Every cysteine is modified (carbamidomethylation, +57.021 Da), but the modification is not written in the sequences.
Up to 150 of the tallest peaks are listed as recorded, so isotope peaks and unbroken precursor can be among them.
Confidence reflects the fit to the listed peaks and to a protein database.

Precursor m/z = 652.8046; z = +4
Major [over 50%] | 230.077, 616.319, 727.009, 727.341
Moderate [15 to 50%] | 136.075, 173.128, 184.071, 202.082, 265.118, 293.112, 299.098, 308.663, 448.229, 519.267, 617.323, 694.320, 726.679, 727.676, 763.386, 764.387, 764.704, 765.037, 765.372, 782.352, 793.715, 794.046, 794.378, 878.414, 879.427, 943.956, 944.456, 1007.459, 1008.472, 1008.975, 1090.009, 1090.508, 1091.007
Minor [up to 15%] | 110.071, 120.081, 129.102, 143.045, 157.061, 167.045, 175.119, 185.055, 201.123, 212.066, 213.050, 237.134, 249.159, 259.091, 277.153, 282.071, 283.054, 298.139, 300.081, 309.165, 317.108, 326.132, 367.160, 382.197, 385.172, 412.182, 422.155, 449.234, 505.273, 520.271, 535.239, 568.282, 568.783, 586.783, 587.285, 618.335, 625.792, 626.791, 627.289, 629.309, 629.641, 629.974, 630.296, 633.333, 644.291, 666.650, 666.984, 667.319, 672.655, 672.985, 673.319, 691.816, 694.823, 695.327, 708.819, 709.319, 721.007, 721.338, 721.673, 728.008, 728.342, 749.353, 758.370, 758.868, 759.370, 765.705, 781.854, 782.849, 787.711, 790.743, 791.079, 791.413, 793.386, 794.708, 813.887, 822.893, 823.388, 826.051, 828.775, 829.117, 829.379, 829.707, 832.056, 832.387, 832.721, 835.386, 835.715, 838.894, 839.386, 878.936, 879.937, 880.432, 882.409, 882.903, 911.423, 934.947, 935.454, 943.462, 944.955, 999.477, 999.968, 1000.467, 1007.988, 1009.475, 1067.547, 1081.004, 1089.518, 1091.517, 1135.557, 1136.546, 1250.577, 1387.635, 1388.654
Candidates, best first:
1. NDSIYEELQ(deam)KHDKEDFPASWR [very strong]
Formula: C115H166N30O40; Precursor mass error: +0.6 ppm; Intensity explained: 77%; Bond coverage: 19 of 20; Protein: Bis(5'-adenosyl)-triphosphatase (FHIT, P49789); Location: 110-130; Stretches of unproven order: S19-W20
Fragment annotation:
imm H	110.071
imm F	120.081
imm Y	136.075
internal SI-CO	173.128
y1	175.119
internal SI	201.123
a2	202.082
b2-H2O	212.066
b2-NH3	213.050
b2	230.077
internal IY-CO	249.159
internal EE	259.091
internal YE-CO	265.118
internal IY	277.153
internal YE	293.112
b3-H2O	299.098
b3-NH3	300.081
y5 2+	308.663
y5 2+ 13C	309.165
b3	317.108
y6 2+	382.197
b4-H2O	412.182
internal YEE	422.155
y3	448.229
y3 13C	449.234
y4	519.267
y4 13C	520.271
internal IYEE	535.239
y9 2+	568.282
y9 2+ 13C	568.783
y5	616.319
y5 13C	617.323
y10 2+	625.792
y15 3+	629.641
y15 3+ 13C	629.974
y16 3+	672.655
y16 3+ 13C	672.985
y16 3+ 13C2	673.319
y11 2+	694.320
y11 2+ 13C	694.823
y11 2+ 13C2	695.327
y17 3+	727.009
y17 3+ 13C	727.341
y17 3+ 13C2	727.676
y17 3+ 13C3	728.008
y12 2+	758.370
y12 2+ 13C	758.868
y12 2+ 13C2	759.370
y6	763.386
y6 13C	764.387
y18 3+	764.704
y18 3+ 13C	765.037
y18 3+ 13C2	765.372
y18 3+ 13C3	765.705
y19 3+	793.715
y19 3+ 13C	794.046
y19 3+ 13C2	794.378
y19 3+ 13C3	794.708
y13-H2O 2+	813.887
y13 2+	822.893
y13 2+ 13C	823.388
y20 3+	832.056
y20 3+ 13C	832.387
y20 3+ 13C2	832.721
y7	878.414
y14 2+	879.427
y14 2+ 13C	879.937
y14 2+ 13C2	880.432
y15-H2O 2+	934.947
y15-H2O 2+ 13C	935.454
y15 2+	943.956
y15 2+ 13C	944.456
y15 2+ 13C2	944.955
y16-H2O 2+	999.477
y8	1007.459
y16 2+	1008.472
y16 2+ 13C	1008.975
y16 2+ 13C2	1009.475
y17 2+	1090.009
y17 2+ 13C	1090.508
y17 2+ 13C2	1091.007
y17 2+ 13C3	1091.517
y9	1135.557
y10	1250.577
y11	1387.635

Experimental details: Sample species: Homo sapiens. Peptides were generated by digestion with trypsin. Fragmentation was done with HCD.